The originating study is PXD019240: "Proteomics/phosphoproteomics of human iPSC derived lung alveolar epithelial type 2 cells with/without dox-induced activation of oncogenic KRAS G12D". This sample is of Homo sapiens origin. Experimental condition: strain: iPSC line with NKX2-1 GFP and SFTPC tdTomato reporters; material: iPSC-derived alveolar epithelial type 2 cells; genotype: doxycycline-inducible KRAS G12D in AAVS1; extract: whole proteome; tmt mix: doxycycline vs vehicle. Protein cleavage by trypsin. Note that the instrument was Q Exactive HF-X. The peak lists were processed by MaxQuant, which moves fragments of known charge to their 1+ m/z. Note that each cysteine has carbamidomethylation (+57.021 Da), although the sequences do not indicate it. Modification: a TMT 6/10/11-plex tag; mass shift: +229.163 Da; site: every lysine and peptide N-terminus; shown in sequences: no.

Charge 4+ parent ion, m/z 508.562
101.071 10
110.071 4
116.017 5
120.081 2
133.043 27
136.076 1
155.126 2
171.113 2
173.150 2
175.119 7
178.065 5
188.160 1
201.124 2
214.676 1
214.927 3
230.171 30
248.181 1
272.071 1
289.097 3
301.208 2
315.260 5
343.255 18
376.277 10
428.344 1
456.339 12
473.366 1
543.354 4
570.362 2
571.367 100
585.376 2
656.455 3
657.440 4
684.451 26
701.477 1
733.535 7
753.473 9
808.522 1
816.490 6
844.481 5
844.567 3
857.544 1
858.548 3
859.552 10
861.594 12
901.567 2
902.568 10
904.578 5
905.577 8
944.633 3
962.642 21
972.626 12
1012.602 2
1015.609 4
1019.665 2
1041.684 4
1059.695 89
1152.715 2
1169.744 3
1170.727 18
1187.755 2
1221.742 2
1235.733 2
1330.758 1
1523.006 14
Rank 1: LIDLCQPTQKK
Reliability: 99%
PTMs: only the fixed ones; Theoretical neutral mass: 2030.2167 Da; Intensity explained: 75%; Cleavages seen: 10 of 10; Protein match: Structural maintenance of chromosomes protein 1A (SMC1A, Q14683); Neutral mass: 2030.219 Da; Order not fixed by the main ion series: none
Interpreted peaks:
mz,ion
101.071,imm Q
133.043,imm C(cam)
230.171,whole tag
289.097,internal-CQ
315.260,a_1
343.255,b_1
376.277,y_1
428.344,a_2
456.339,b_2
571.367,b_3
585.376,y_6-H2O 2+
656.455,a_4
684.451,b_4
733.535,y_2
816.490,a_5
844.481,b_5
844.567,y_3-NH3
861.594,y_3
944.633,y_4-H2O
962.642,y_4
1041.684,y_5-H2O
1059.695,y_5
1169.744,y_6-H2O
1170.727,y_6-NH3
1187.755,y_6
1330.758,y_7-NH3